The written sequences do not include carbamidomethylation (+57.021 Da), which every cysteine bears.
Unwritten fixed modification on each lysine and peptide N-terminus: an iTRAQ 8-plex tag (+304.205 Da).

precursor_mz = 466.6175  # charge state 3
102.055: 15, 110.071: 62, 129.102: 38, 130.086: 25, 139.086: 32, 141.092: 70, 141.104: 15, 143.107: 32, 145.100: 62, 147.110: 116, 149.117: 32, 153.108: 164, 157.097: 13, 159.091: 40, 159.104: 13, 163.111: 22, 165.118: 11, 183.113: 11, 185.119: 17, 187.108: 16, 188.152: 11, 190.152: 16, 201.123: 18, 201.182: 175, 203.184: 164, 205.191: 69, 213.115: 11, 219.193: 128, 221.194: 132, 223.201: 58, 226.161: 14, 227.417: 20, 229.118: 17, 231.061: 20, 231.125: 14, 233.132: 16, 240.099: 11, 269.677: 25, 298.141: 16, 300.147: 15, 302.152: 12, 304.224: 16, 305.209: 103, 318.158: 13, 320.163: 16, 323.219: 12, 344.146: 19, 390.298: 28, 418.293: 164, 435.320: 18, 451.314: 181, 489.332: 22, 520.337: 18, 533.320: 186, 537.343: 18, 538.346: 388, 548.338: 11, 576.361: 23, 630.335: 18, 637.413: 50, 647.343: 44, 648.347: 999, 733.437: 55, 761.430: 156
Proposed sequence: LDDLVSK [0.98]
Modified residues: only the fixed ones; Elemental formula: C48[13C]14H108N14[15N]2O19; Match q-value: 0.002; Neutral mass: 1396.831 Da
Annotation:
* 187.108 = int(VS)
* 201.123 = int(DL-CO)
* 226.161 = y1++
* 229.118 = int(DL)
* 231.061 = int(DD)
* 269.677 = y2++
* 305.209 = tag ion
* 390.298 = a1+
* 418.293 = b1+
* 451.314 = y1+
* 520.337 = y2-H2O+
* 533.320 = b2+
* 538.346 = y2+
* 630.335 = b3-H2O+
* 637.413 = y3+
* 648.347 = b3+
* 733.437 = a4+
* 761.430 = b4+

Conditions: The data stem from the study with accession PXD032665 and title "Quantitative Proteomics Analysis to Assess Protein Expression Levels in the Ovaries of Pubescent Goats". This sample is of Capra hircus origin. Peptides were generated by digestion with trypsin. MS used: Q Exactive HF.